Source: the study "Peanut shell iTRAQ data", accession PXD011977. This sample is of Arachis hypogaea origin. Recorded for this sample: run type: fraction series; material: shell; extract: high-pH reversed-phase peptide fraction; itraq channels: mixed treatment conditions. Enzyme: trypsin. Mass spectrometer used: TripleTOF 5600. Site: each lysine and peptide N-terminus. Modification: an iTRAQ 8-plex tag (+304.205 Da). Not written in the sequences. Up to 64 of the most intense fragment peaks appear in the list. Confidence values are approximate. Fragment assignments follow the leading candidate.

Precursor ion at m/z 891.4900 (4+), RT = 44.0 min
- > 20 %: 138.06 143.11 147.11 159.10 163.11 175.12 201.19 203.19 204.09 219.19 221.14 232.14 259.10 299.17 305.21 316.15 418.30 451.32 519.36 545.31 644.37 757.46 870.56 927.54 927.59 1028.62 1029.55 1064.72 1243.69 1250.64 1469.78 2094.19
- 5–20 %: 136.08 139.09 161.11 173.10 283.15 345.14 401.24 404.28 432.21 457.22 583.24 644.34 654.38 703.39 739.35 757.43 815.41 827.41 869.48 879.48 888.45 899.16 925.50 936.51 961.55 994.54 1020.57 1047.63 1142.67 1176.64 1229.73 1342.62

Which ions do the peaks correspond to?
{"y1+": 175.12, "y2+": 232.14, "y5+": 545.31, "y6+": 644.37, "y7+": 757.46, "y10+": 1028.62, "y11+": 1142.67, "y12+": 1243.69, "y14+": 1469.78, "y18++": 1029.55, "b1+": 418.30, "b4+": 1064.72, "b12++": 1047.63, "b17+++": 879.48, "y18-H2O++": 1020.57, "int(QTD)": 345.14, "cleaved tag": 305.21}

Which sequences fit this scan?
ITIKPQTDRWVFPETNTGIIVLAEGR
Probability: 0.99

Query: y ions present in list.
y1, y2, y5, y6, y7, y10, y11, y12, y14 and y18.

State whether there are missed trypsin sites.
1: after R9.

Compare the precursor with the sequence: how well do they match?
The calculated m/z comes out at 891.5106, for an error of -23.1 ppm.